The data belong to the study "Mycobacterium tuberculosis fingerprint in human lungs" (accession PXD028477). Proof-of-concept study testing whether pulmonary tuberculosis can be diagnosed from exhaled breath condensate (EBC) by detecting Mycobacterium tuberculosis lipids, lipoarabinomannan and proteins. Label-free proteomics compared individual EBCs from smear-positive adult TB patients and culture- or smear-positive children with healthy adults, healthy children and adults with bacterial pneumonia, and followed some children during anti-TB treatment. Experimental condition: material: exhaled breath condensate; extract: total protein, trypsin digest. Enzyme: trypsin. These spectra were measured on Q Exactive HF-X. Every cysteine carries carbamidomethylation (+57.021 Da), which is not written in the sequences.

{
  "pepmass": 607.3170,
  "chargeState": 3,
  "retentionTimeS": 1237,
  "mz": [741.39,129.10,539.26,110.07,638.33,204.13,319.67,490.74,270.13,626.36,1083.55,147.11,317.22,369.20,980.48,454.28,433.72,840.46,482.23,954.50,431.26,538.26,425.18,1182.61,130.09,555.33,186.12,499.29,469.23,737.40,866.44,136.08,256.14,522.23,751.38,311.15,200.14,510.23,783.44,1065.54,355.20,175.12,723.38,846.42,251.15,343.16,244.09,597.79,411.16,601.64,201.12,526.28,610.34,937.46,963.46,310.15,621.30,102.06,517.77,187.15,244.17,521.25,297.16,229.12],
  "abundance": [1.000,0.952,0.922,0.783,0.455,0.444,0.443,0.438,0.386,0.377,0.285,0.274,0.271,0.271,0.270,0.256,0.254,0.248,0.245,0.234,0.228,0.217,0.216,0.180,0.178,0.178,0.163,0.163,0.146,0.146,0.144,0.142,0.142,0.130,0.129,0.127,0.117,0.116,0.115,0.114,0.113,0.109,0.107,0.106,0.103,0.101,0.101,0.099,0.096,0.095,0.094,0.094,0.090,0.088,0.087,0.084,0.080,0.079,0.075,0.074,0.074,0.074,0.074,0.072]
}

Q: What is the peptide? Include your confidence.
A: KDGTHVVENVDATHIGK, 99%

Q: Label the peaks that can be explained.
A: 102.06 [immonium E], 110.07 [immonium H], 129.10 [y1-H2O], 130.09 [y1-NH3], 147.11 [y1], 186.12 [y2-H2O], 201.12 [int. VE-CO], 204.13 [y2], 229.12 [int. VE], 244.09 [int. EN], 251.15 [int. HI], 270.13 [b5++], 310.15 [int. ATH], 311.15 [b6-NH3++], 317.22 [y3], 319.67 [b6++], 343.16 [int. VEN], 369.20 [b7++], 411.16 [int. DGTH], 425.18 [int. DATH], 433.72 [b8++], 454.28 [y4], 482.23 [b9-NH3++], 490.74 [b9++], 521.25 [b5-H2O], 522.23 [b5-NH3], 539.26 [b5], 555.33 [y5], 597.79 [b11++], 601.64 [prec-NH3+++], 621.30 [b6-NH3], 626.36 [y6], 638.33 [b6], 723.38 [y7-H2O], 737.40 [b7], 741.39 [y7], 840.46 [y8], 846.42 [y16++], 866.44 [b8], 954.50 [y9], 963.46 [b9-NH3], 980.48 [b9], 1065.54 [y10-H2O], 1083.55 [y10], 1182.61 [y11]

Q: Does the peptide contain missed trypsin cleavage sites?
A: The chain stayed uncut after K1, which makes 1.

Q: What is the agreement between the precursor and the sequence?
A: The m/z calculates to 607.3148, so the error is +3.7 ppm.

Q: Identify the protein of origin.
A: Coagulation factor XIII A chain (F13A1, P00488, Homo sapiens), residues 447 to 463.

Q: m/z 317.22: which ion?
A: The peak at m/z 317.22 is assigned to y3, which represents the last 3 residues (IGK), charge 1+.